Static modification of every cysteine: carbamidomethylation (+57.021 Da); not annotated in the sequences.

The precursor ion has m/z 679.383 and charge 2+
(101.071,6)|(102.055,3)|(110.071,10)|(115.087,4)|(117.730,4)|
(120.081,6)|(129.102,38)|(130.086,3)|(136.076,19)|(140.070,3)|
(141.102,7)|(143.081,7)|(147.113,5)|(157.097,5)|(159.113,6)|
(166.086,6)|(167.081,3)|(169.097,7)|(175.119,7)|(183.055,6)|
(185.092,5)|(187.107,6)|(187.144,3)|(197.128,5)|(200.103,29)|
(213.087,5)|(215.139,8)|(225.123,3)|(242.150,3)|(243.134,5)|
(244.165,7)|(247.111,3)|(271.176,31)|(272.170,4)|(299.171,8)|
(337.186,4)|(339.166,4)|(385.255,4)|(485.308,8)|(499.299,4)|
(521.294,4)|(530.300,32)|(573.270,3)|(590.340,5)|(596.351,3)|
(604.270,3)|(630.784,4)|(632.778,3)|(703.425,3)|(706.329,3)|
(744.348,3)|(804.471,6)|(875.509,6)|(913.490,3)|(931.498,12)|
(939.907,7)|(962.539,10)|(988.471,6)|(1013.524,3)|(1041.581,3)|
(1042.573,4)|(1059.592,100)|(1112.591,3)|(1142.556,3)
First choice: AAGVPSATITWRK [secure, 99%]
Modified residues: none; Formula: C61H100N18O17; Intensity explained: 61%; Source protein: Basement membrane-specific heparan sulfate proteoglycan core protein (HSPG2, P98160); Organism: Homo sapiens; Residues whose order the peaks leave open: T10-R12
Annotated peaks:
| m/z | ion |
|---|---|
| 147.11 | y1 |
| 590.34 | y4 |
| 703.43 | y5 |
| 804.47 | y6 |
| 875.51 | y7 |
| 962.54 | y8 |
| 1059.59 | y9 |
| 530.30 | y9²⁺ |
| 143.08 | b2 |
| 200.10 | b3 |
| 299.17 | b4 |
| 129.10 | y1-H2O |
| 130.09 | y1-NH3 |
| 1041.58 | y9-H2O |
| 1042.57 | y9-NH3 |
| 521.29 | y9-H2O²⁺ |
| 115.09 | a2 |
| 271.18 | a4 |
| 157.10 | internal GV |
| 167.08 | internal PS-H2O |
| 185.09 | internal PS |
| 187.14 | internal TI-CO |
| 197.13 | internal VP |
| 215.14 | internal TI |

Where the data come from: This one is from Homo sapiens. Experimental condition: material: right atrium biopsy; clinical group: mitral valve regurgitation; fraction: 2. Enzyme: trypsin. MS instrument: Q Exactive | fragmentation: HCD.